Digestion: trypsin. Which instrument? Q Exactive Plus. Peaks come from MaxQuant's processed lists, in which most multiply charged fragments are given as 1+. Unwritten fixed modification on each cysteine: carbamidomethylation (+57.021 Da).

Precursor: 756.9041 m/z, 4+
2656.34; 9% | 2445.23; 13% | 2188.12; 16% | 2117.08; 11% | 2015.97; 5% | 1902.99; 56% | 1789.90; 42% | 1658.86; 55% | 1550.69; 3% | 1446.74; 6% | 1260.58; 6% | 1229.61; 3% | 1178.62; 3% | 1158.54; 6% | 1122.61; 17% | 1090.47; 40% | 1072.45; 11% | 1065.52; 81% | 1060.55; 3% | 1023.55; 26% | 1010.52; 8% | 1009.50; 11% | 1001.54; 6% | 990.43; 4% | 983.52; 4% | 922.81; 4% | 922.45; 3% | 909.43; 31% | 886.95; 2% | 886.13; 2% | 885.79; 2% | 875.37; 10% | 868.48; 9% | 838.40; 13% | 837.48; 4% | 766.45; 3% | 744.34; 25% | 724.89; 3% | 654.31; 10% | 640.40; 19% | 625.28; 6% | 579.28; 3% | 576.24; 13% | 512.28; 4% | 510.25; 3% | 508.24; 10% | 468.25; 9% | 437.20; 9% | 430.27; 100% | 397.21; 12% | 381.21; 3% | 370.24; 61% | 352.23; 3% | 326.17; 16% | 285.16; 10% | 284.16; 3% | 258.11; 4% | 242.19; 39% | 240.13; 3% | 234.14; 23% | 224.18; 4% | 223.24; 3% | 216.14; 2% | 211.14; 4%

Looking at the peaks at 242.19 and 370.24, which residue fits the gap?
A gap of 128.05 fits glutamine (Q), residue mass 128.06.

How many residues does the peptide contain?
A total of 28 residues.

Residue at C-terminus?
Lysine, written K.

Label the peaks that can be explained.
234.14  y2 +SK
430.27  y4 +PV
640.40  y6 +PI
868.48  y8 +NN
983.52  y9 +D
1658.86  y15
1789.90  y16 +M
1902.99  y17 +I
1001.54  y18^2 +V
2117.08  y19 +D
2188.12  y20 +A
2445.23  y23 +DAA
885.79  y25^3 +PL
242.19  b2 +LK
370.24  b3 +Q
766.45  b7
837.48  b8 +A
1023.55  b10 +AD
512.28  b10^2
1122.61  b11 +V
216.14  y2-H2O
886.95  y16-NH3^2
224.18  b2-H2O
352.23  b3-H2O
211.14  int PL
258.11  int DAA
284.16  int PVS
326.17  int PLD
397.21  int PLDA
468.25  int PLDAA

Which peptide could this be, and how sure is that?
LKQPLDAAADVIMPDRGHLDNNPIPVSK
Certainty: very strong

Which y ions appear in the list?
y2, y4, y6, y8, y9, y15, y16, y17, y18, y19, y20, y23 and y25.

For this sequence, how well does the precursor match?
The error is +0.3 ppm relative to the theoretical m/z of 756.9038.